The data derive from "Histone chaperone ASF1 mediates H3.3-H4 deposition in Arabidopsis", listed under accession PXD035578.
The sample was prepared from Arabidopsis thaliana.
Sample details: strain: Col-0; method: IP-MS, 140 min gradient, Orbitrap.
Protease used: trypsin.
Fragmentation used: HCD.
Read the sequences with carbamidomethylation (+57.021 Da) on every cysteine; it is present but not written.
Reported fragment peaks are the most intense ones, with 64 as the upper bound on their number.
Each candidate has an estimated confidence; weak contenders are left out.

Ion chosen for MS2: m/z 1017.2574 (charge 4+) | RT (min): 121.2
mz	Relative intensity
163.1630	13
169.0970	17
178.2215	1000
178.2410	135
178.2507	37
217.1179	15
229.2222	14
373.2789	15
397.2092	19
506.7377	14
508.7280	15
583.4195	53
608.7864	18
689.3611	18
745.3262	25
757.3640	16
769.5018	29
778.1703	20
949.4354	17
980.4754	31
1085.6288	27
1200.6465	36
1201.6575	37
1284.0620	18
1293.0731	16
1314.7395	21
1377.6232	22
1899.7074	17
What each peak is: y3+ = 373.2789, b9-H2O++ = 506.7377, y5+ = 583.4195, b11++ = 608.7864, b14++ = 745.3262, y6+ = 769.5018, y9+ = 1085.6288, y10+ = 1200.6465, y10+ M+1 = 1201.6575, b23++ = 1293.0731
Call: KQDKTENDAADTGDYMIKPQSFTPAIDTSQWPILLK
Reliability: weak, 60%
Neutral mass: 4065.000 Da